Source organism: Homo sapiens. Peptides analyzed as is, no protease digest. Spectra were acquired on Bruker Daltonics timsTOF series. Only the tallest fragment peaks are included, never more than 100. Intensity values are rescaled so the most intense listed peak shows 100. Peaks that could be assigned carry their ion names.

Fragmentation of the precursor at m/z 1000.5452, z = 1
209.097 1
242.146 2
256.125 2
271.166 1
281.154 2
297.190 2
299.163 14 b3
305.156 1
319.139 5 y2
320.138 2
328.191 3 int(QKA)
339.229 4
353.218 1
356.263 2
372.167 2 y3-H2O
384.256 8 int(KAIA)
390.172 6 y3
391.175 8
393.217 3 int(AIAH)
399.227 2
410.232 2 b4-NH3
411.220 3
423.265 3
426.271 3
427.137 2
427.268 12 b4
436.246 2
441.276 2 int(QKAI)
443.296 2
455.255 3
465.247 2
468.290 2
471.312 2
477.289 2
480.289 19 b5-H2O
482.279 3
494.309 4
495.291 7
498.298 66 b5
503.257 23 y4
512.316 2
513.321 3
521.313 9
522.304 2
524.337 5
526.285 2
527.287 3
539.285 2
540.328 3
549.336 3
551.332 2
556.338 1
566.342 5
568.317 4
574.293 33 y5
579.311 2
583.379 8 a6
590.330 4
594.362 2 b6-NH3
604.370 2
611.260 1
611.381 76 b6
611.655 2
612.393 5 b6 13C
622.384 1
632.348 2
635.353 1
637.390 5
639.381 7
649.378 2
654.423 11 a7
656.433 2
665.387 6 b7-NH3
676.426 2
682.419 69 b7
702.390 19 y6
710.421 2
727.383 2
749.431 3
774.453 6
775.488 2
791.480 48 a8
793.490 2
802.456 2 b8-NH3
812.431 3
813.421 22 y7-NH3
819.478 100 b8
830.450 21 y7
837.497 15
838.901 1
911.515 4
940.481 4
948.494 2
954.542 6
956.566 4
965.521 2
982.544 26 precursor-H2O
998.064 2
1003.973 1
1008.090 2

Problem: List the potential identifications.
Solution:
1) AVQKAIAHY 0.99